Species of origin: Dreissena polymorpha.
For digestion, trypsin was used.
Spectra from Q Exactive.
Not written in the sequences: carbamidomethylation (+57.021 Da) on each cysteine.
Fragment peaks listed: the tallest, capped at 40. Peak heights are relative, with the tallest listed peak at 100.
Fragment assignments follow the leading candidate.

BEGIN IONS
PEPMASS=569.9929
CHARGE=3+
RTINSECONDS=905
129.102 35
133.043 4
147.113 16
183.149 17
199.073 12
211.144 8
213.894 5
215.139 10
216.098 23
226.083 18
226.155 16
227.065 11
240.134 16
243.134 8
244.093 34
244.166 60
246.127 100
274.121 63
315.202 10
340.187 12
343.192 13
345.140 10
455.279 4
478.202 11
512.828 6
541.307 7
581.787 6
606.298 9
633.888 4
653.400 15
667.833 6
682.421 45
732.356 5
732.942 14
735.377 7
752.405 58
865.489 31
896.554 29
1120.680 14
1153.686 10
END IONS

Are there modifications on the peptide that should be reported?
No reportable modification.

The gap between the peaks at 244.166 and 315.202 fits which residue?
The gap equals 71.036 and corresponds to alanine (A), which has a residue mass of 71.037.

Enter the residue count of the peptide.
Peptide length = 15 residues.

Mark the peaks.
129.102	y1-H2O
147.113	y1
216.098	a2
226.083	b2-H2O
226.155	y2-H2O
227.065	b2-NH3
244.093	b2
244.166	y2
315.202	y3
340.187	int(PIE)
345.140	b3
455.279	y12^3
512.828	y9^2
633.888	y11^2
653.400	y6-H2O
682.421	y12^2
732.942	y13^2
896.554	y8
1153.686	y10

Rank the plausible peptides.
NETPIEKPKKEVAPK
Certainty: 99%